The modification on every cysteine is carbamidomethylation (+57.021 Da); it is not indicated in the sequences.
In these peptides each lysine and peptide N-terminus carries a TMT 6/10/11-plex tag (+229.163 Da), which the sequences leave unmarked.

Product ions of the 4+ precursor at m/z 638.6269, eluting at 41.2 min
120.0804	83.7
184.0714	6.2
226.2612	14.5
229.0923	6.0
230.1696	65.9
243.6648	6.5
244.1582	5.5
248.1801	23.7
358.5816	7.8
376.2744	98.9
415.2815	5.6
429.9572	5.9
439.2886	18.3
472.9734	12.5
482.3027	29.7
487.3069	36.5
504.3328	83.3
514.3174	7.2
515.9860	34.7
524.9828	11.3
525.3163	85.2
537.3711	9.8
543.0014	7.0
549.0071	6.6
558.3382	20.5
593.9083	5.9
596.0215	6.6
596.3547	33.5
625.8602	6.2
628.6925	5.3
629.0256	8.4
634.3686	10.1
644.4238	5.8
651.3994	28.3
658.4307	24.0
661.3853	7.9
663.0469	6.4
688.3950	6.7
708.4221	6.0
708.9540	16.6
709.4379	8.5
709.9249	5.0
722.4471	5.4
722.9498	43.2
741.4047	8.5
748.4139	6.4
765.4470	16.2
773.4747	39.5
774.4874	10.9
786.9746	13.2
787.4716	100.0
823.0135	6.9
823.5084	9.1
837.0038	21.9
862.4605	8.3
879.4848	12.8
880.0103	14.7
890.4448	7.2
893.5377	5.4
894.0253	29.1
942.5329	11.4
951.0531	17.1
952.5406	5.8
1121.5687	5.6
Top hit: KKELEEEVNNFQK (confident, 99%)
Intensity explained: 72% | Taxon: Homo sapiens
Labelled peaks: Imm-F at 120.0804; int. NN at 229.0923; cleaved tag at 230.1696; y2-NH3++ at 244.1582; b3+++ at 358.5816; y1 at 376.2744; b5+++ at 439.2886; b6+++ at 482.3027; y2-NH3 at 487.3069; y2 at 504.3328; b7+++ at 525.3163; b3++ at 537.3711; b8+++ at 558.3382; b4++ at 593.9083; b9+++ at 596.3547; b10+++ at 634.3686; y3 at 651.3994; b5++ at 658.4307; b6++ at 722.9498; y4-NH3 at 748.4139; y4 at 765.4470; b7++ at 787.4716; b8++ at 837.0038; y5-NH3 at 862.4605; y5 at 879.4848; b9++ at 894.0253; b10-NH3++ at 942.5329; b10++ at 951.0531

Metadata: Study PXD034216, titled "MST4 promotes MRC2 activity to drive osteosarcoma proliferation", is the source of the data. Origin (species): Homo sapiens. The sample: strain: SaOS-2; material: osteosarcoma cells; tmt mix: MST4 overexpression and empty vector control, three replicates each. Protease: trypsin. Fragmentation: HCD; instrument: Orbitrap Fusion.